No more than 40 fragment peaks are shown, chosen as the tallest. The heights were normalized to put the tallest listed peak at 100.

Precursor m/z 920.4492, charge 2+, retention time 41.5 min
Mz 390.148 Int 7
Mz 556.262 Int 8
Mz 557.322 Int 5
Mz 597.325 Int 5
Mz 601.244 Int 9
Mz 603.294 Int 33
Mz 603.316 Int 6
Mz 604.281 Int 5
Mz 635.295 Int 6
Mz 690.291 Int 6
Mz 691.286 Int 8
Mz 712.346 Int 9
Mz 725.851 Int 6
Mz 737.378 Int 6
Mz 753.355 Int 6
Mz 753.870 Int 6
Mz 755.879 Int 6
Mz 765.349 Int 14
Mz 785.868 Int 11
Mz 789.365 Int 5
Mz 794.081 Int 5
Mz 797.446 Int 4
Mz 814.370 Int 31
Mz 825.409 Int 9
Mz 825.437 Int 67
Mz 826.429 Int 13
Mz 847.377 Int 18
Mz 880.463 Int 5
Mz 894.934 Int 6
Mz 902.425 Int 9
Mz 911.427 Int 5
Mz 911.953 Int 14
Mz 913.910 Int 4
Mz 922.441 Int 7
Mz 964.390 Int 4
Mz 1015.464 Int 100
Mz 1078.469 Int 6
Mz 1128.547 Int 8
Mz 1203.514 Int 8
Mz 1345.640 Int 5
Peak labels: y6 = 635.295, y8 +PD = 847.377, y10 +PA = 1015.464, y11 +I = 1128.547, y15^2+ = 785.868, y16^2+ +G = 814.370, b6 = 597.325, b7 +D = 712.346, b8 +I = 825.437, y11-NH3^2+ = 556.262, a8 = 797.446
Proposed sequence: VIGPETDIPAPDMNTGGR (0.90)
Modified residues: none
Error: +0.3 ppm
Matched intensity: 54%
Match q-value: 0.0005
Protein's organism: Candidatus Lokiarchaeum
Precursor neutral mass: 1838.884 Da
Residues whose order the peaks leave open: V1-I2, P4-T6, P9-A10, P11-D12, M13-R18

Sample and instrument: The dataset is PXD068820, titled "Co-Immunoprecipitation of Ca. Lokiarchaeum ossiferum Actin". Material from Candidatus Lokiarchaeum ossiferum was analysed. Recorded for this sample: material: formaldehyde-crosslinked cell lysate; treatment: anti-Lokiactin antibody pull-down; extract: immunoprecipitation, on-bead digest. Digestion: trypsin. The instrument used was timsTOF HT.